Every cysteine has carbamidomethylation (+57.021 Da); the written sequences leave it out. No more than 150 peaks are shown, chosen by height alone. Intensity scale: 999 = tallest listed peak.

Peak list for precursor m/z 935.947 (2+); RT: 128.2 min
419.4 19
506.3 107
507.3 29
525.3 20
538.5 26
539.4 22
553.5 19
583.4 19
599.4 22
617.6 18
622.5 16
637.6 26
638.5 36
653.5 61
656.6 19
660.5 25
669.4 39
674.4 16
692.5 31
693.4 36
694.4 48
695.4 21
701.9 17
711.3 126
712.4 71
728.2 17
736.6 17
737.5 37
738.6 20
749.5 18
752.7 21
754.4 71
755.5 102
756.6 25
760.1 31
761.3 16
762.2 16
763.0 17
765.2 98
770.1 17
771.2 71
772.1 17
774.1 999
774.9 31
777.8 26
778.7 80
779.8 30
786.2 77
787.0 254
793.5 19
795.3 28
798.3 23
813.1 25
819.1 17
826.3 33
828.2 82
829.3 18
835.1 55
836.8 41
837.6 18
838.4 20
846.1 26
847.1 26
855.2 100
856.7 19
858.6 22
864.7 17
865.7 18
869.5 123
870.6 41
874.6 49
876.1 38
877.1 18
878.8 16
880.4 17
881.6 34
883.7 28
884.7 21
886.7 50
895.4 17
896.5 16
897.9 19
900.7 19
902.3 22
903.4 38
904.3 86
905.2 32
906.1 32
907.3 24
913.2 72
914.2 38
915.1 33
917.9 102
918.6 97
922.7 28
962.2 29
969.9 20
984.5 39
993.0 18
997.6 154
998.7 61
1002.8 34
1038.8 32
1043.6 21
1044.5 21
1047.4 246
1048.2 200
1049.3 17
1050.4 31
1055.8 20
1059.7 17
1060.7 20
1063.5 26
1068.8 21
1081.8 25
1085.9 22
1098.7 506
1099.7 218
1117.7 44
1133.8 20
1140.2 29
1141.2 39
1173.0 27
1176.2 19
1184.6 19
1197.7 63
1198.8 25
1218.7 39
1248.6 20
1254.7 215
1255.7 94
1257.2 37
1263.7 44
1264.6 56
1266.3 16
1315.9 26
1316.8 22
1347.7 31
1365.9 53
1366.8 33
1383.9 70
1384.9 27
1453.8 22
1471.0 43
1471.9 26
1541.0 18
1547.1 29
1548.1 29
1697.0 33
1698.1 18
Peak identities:
m/z 506.3: y4
m/z 653.5: y5
m/z 754.4: y6
m/z 869.5: y7
m/z 997.6: y8
m/z 1098.7: y9
m/z 1197.7: y10
m/z 1254.7: y11
m/z 874.6: b9
m/z 1117.7: b11
m/z 1218.7: b12
m/z 737.5: y6-17
m/z 755.5: b8-18
m/z 984.5: b10-18
m/z 1347.7: b13-18
m/z 507.3: y4 isotope
m/z 738.6: y6-17 isotope
m/z 756.6: b8-18 isotope
m/z 870.6: y7 isotope
m/z 998.7: y8 isotope
m/z 1099.7: y9 isotope
m/z 1198.8: y10 isotope
m/z 1255.7: y11 isotope
Top candidate: ALDTSEGVTQDTFSLMR
Probability correct: 0.99
Modified residues: none
Molecular formula: C78H127N21O30S
Calculated monoisotopic mass: 1869.8778 Da
Bonds covered: 8 of 16
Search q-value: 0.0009
Precursor neutral mass: 1869.879 Da
Cleavage: one end was not made by the enzyme

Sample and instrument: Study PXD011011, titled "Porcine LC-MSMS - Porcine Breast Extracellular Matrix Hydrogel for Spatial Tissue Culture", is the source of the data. This sample is of Sus scrofa domesticus origin. Recorded for this sample: material: decellularized breast fatty tissue extracellular matrix. Proteins were cut into peptides with trypsin. For these measurements the instrument was LTQ Orbitrap Elite. Fragment tolerance: 0.5 m/z.